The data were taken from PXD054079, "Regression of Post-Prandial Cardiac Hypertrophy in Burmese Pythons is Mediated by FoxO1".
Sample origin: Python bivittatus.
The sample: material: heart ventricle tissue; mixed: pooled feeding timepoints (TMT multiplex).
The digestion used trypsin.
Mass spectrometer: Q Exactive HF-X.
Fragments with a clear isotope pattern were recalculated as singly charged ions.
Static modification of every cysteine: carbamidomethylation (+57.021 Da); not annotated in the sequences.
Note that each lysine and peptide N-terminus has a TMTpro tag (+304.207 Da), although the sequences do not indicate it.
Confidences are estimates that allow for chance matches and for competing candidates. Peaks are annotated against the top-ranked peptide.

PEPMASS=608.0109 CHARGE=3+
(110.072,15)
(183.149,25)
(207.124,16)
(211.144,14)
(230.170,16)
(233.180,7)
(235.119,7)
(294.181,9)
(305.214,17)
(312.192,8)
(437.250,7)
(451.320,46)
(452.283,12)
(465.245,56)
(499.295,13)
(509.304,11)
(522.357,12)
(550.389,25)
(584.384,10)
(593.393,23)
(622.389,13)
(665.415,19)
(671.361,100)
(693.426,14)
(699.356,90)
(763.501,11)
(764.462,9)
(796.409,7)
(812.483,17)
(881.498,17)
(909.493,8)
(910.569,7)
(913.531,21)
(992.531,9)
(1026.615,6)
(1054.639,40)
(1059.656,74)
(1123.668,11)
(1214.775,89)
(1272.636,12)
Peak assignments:
451.320	y1 +K
550.389	y2 +V
665.415	y3 +D
812.483	y4 +F
913.531	y5 +T
1026.615	y6 +L
1123.668	y7 +P
465.245	b1 +C
699.356	b3 +PH
796.409	b4 +P
909.493	b5 +L
1272.636	b8 +TFD
992.531	b6-H2O
437.250	a1
671.361	a3
881.498	a5
183.149	internal PL-CO
207.124	internal PH-CO
211.144	internal PL
235.119	internal PH
294.181	internal PLT-H2O
312.192	internal PLT
110.072	immonium H
305.214	whole tag
Best hit: CPHPLTFDVK - 99%
Modifications: only the fixed ones
Formula: C71[13C]14H134N16[15N]4O21S
Bond coverage: 8 of 9
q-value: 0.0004
Neutral mass: 1821.011 Da
Order taken from the database: P2-H3